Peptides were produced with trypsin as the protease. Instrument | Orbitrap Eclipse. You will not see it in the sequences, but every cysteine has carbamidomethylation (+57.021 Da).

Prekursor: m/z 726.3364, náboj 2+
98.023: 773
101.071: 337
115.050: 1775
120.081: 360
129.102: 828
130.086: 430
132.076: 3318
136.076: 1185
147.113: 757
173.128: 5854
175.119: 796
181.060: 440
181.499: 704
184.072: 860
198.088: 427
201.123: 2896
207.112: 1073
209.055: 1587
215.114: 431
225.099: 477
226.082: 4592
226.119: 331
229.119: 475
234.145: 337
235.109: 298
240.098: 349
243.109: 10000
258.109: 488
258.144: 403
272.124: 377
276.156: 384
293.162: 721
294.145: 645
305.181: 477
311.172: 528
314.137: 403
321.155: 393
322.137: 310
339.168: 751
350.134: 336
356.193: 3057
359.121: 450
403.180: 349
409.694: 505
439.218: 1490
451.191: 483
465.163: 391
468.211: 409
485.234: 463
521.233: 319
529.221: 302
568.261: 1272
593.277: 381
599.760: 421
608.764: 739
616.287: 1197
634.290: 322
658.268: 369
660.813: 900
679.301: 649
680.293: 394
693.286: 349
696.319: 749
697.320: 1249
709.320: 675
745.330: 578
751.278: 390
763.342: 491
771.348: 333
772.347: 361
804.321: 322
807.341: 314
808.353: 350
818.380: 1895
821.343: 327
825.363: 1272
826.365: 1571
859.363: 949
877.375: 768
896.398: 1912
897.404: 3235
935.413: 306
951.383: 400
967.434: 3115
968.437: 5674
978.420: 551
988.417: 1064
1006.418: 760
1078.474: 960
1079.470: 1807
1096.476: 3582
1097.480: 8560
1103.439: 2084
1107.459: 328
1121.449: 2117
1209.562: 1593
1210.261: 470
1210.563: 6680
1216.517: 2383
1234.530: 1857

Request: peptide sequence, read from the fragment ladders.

Neutral mass 1450.658 Da (precursor m/z 726.3364, 2+).

y ions read from the C-terminal end; the starting point is water plus a proton (19.018):
y1 147.113: +128.095 = K
y2 276.156: +129.043 = E
y3 439.218: +163.062 = Y
y4 568.261: +129.043 = E
y5 696.319: +128.058 = Q
y6 825.363: +129.044 = E
y7 896.398: +71.035 = A
y8 967.434: +71.036 = A
y9 1096.476: +129.042 = E
y10 1209.562: +113.086 = L/I
MH+ - last y ion: 242.10 = a gap that fits N + Q (order open)

b-ion series, N-terminus onward, starting at 1.007 (a proton):
b2 243.109: +242.102 = a gap that fits N + Q (order open)
b3 356.193: +113.084 = L/I
b4 485.234: +129.041 = E

Combined: (242.102 Da)LEAAEQEYEK. These steps give only the mass of each gap. L = Leu or Ile.

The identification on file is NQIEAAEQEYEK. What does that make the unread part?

242.102 = NQ (calculated 242.102)
Total: 1450.658 Da calculated, 1450.658 Da from the precursor.

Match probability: 99%
Ions assigned: 101.07 = Imm-Q | 129.10 = y(1)-H2O+ | 130.09 = y(1)-NH3+ | 136.08 = Imm-Y | 147.11 = y(1)+ | 215.11 = a(2)+ | 225.10 = b(2)-H2O+ | 226.08 = b(2)-NH3+ | 243.11 = b(2)+ | 258.14 = y(2)-H2O+ | 272.12 = internal EAA | 276.16 = y(2)+ | 339.17 = b(3)-NH3+ | 356.19 = b(3)+ | 439.22 = y(3)+ | 468.21 = b(4)-NH3+ | 485.23 = b(4)+ | 568.26 = y(4)+ | 696.32 = y(5)+ | 825.36 = y(6)+ | 896.40 = y(7)+ | 967.43 = y(8)+ | 1078.47 = y(9)-H2O+ | 1096.48 = y(9)+ | 1209.56 = y(10)+